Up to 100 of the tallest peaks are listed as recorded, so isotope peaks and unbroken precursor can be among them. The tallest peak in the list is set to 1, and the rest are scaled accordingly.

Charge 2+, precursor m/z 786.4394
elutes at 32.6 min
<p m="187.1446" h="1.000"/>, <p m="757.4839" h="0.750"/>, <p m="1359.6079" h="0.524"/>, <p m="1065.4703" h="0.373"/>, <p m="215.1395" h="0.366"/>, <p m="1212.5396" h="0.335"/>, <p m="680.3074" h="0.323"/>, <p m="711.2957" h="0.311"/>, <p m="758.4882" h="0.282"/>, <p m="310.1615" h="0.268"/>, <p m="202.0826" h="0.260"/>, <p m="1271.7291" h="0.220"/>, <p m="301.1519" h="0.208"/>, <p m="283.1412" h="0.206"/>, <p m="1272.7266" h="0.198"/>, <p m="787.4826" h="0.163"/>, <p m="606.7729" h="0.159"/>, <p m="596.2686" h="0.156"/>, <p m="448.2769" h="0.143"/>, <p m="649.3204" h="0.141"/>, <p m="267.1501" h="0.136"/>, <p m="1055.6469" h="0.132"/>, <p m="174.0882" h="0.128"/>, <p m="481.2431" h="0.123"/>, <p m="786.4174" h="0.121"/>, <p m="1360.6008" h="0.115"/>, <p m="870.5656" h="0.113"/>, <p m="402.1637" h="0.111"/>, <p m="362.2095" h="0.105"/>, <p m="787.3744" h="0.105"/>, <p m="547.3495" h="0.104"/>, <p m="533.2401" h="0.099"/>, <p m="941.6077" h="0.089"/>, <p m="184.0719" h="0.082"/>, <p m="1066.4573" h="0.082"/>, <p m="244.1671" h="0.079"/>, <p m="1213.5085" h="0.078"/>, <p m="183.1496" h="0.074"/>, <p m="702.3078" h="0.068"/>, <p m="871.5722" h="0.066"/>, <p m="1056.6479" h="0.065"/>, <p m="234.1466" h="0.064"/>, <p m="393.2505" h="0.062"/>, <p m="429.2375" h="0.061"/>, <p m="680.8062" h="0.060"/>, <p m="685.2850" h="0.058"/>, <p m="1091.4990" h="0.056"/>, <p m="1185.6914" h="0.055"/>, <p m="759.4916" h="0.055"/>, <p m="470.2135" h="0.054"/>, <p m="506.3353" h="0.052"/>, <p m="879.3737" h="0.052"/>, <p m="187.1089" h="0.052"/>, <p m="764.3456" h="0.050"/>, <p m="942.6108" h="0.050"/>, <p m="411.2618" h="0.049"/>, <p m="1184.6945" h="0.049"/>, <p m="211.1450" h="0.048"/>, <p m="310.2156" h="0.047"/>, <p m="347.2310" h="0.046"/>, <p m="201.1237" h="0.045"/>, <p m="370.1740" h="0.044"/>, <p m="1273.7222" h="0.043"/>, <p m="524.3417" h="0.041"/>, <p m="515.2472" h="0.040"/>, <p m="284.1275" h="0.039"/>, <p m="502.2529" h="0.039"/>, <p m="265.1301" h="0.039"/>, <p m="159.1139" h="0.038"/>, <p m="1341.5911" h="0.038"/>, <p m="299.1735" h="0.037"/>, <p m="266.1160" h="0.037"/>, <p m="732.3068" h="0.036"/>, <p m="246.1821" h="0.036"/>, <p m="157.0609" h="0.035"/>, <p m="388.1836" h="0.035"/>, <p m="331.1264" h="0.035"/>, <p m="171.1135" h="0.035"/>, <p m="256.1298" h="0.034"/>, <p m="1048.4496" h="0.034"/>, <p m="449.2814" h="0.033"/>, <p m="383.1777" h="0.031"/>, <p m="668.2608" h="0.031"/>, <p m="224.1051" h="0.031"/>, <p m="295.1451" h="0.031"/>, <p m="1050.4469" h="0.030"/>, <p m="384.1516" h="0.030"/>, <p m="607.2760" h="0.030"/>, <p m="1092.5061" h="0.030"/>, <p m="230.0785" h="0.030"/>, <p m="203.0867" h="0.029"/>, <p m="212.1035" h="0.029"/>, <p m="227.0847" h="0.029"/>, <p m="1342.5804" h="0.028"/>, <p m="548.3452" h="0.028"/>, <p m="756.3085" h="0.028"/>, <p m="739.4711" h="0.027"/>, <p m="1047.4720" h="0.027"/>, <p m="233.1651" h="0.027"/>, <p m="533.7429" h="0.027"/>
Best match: NSVSENAIPIVTLSK, firm, 99%
PTMs: none
Elemental formula: C68H118N18O24
Mass error: +4.8 ppm
Share of listed intensity explained: 37%
Cleavages seen: 11 of 14
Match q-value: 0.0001
Neutral mass: 1570.864 Da
Order taken from the database: N1-S2, P9-I10, S14-K15
Ion assignments:
a(2): 174.0882
b(2)-H2O: 184.0719
b(2): 202.0826
b(2) M+1: 203.0867
y(2): 234.1466
b(3)-H2O: 283.1412
b(3)-NH3: 284.1275
int NAI: 299.1735
b(3): 301.1519
int PIV: 310.2156
int SEN: 331.1264
y(3): 347.2310
b(4)-H2O: 370.1740
b(4): 388.1836
int SENA: 402.1637
int PIVT: 411.2618
y(4): 448.2769
y(4) M+1: 449.2814
y(5): 547.3495
b(7)-NH3: 685.2850
b(7): 702.3078
y(7)-H2O: 739.4711
y(7): 757.4839
y(7) M+1: 758.4882
y(7) M+2: 759.4916
y(8): 870.5656
y(8) M+1: 871.5722
y(9): 941.6077
y(9) M+1: 942.6108
y(10): 1055.6469
y(10) M+1: 1056.6479
y(11): 1184.6945
y(11) M+1: 1185.6914
y(12): 1271.7291
y(12) M+1: 1272.7266
y(12) M+2: 1273.7222

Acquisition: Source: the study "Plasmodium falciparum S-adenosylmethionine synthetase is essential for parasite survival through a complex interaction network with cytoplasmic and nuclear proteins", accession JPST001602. The sample: organism: Plasmodium falciparum; strain: NF54; extract: streptavidin pull-down of biotinylated proteins; method: nanoLC-MS/MS Orbitrap Exploris 480 DDA positive mode. The peptides come from proteins digested with trypsin. Frag. method: HCD.